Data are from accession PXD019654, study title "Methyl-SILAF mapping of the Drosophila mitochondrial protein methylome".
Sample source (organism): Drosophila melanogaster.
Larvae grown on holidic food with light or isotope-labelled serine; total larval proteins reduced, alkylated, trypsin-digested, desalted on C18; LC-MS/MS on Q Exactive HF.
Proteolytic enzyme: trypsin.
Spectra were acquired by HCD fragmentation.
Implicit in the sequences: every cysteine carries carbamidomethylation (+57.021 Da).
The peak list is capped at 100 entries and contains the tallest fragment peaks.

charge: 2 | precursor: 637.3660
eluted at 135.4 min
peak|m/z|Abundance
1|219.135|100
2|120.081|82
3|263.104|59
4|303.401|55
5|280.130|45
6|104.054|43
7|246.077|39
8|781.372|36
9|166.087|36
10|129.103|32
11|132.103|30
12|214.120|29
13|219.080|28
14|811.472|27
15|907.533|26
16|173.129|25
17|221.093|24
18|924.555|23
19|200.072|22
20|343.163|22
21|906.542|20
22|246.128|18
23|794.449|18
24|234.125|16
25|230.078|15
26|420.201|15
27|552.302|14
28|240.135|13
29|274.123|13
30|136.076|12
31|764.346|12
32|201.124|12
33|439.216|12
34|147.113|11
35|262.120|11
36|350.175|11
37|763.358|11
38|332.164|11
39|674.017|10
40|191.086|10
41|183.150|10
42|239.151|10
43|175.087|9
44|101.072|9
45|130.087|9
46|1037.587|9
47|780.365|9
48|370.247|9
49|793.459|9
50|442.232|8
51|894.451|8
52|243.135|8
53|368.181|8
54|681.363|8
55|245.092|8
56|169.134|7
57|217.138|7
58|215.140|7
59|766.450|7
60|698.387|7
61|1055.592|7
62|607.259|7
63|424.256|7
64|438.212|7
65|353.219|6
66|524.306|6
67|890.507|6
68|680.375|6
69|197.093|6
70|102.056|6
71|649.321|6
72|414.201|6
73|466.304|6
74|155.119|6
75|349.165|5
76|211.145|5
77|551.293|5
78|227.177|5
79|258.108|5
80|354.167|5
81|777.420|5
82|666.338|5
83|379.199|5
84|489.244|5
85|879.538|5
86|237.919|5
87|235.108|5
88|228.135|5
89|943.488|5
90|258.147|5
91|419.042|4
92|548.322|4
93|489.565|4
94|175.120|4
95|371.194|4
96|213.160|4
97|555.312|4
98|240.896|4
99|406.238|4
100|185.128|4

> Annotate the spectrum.
mz,ion
132.103,y(1) +L
219.135,y(2) +S
350.175,y(3) +M
370.247,b(3) +QKL
698.387,b(6) +AQE
811.472,b(7) +L
406.238,b(7)²⁺
924.555,b(8) +L
1055.592,b(9) +M
201.124,y(2)-H2O
332.164,y(3)-H2O
239.151,b(2)-H2O
240.135,b(2)-NH3
353.219,b(3)-NH3
424.256,b(4)-NH3
680.375,b(6)-H2O
681.363,b(6)-NH3
793.459,b(7)-H2O
794.449,b(7)-NH3
906.542,b(8)-H2O
907.533,b(8)-NH3
1037.587,b(9)-H2O
101.072,a(1)
371.194,QEL internal
442.232,LAQE internal
102.056,imm E
104.054,imm M

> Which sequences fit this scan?
QKLAQELLMSL 99%

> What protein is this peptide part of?
Delta-1-pyrroline-5-carboxylate synthase (P5CS, Q9VNW6), residues 111 to 121.

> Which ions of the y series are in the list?
y1, y2 and y3.